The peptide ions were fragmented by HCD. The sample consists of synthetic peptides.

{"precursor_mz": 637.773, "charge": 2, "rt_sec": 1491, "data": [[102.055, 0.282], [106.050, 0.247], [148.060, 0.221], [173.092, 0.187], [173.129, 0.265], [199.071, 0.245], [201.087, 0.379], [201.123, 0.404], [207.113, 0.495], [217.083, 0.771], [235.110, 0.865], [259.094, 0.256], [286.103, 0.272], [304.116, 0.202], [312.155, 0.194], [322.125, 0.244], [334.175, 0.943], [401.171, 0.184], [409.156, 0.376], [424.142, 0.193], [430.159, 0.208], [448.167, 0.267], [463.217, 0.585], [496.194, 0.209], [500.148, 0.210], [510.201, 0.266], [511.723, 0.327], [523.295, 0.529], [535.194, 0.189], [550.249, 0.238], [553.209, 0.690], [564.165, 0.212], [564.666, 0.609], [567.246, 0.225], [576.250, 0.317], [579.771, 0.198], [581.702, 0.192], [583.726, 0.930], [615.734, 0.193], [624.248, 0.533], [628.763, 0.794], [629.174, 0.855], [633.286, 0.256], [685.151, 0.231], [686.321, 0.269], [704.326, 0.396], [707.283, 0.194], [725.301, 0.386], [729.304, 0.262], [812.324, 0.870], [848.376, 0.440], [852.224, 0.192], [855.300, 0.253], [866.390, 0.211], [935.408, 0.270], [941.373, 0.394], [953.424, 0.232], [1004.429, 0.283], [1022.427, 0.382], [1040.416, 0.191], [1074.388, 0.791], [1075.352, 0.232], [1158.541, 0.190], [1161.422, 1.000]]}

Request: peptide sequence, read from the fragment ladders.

Precursor m/z 637.773, charge 2+, neutral mass 1273.531 Da.

Stepping through the y ions from the C-terminus, beginning from water plus a proton (19.018):
y1 106.050: +87.032 = S
y3 322.125: +216.075 = a gap, perhaps D + T, or E + S
y4 409.156: +87.031 = S
y5 496.194: +87.038 = S
y6 553.209: +57.015 = G
y7 624.248: +71.039 = A
y8 725.301: +101.053 = T
y9 812.324: +87.023 = S
y10 941.373: +129.049 = E
Gap between the last y ion and the whole peptide (MH+): 333.17 = a gap, perhaps F + W

b-ion ladder, read starting at the N-terminus, from a single proton (1.007):
b2 235.110: +234.103 = a gap, perhaps A + Y, or F + S, or H + P
b3 334.175: +99.065 = V
b4 463.217: +129.042 = E
b5 550.249: +87.032 = S
b? 866.390: +316.141 = a gap, perhaps C(+57.02) + R
b? 953.424: +87.034 = S
Remainder from the last b ion to MH+ minus water: 303.10 = unidentified residues

Sequence with mass gaps: [gap 234.103]VESTAGSS[gap 216.075]S.

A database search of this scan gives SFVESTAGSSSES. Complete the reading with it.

The gap of 234.103 is SF, calculated 234.100.
The gap of 216.075 is SE, calculated 216.075.
Calculated mass 1273.531 Da; observed 1273.531 Da.

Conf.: firm
Identified fragments: 102.055 E immonium, 106.050 y1, 173.092 internal TA, 207.113 a2, 217.083 y2-H2O, 235.110 b2, 304.116 y3-H2O, 322.125 y3, 334.175 b3, 409.156 y4, 463.217 b4, 496.194 y5, 535.194 y6-H2O, 550.249 b5, 553.209 y6, 624.248 y7, 628.763 parent-H2O²⁺, 633.286 b6-H2O, 704.326 b7-H2O, 707.283 y8-H2O, 725.301 y8, 812.324 y9, 848.376 b9-H2O, 866.390 b9, 935.408 b10-H2O, 941.373 y10, 953.424 b10, 1022.427 b11-H2O